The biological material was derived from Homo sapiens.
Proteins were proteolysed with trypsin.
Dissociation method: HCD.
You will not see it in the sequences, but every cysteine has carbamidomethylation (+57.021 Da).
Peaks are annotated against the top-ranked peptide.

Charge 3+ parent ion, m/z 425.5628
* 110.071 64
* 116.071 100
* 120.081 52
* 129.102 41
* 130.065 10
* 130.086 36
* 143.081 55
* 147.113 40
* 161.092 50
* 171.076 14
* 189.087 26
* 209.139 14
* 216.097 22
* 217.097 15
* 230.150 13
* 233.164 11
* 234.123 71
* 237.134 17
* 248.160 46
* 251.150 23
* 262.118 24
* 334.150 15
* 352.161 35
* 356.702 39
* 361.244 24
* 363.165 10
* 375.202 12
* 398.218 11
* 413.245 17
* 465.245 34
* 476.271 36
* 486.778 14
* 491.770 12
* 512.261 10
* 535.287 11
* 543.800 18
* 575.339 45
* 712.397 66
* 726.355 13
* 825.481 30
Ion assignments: y1 at 147.11; y2 at 248.16; y3 at 361.24; y4 at 476.27; y5 at 575.34; y6 at 712.40; y6^2 at 356.70; y7 at 825.48; y7^2 at 413.25; y8^2 at 486.78; y9^2 at 543.80; b2 at 189.09; y1-H2O at 129.10; y1-NH3 at 130.09; y2-H2O at 230.15; y2-NH3^2 at 116.07; y9-NH3^2 at 535.29; b2-H2O at 171.08; a2 at 161.09; int. HV-CO at 209.14; int. TN at 216.10; int. NF-CO at 234.12; int. HV at 237.13; int. LH at 251.15; int. NF at 262.12; int. HVD at 352.16; int. TNF at 363.17; int. NFL at 375.20; int. FLH at 398.22; int. LHVD at 465.25; int. NFLH at 512.26; immonium H at 110.07; immonium F at 120.08
Shortlist:
- STNFLHVDITK, 99%
Modifications: none
Matched intensity: 89%
Species: Homo sapiens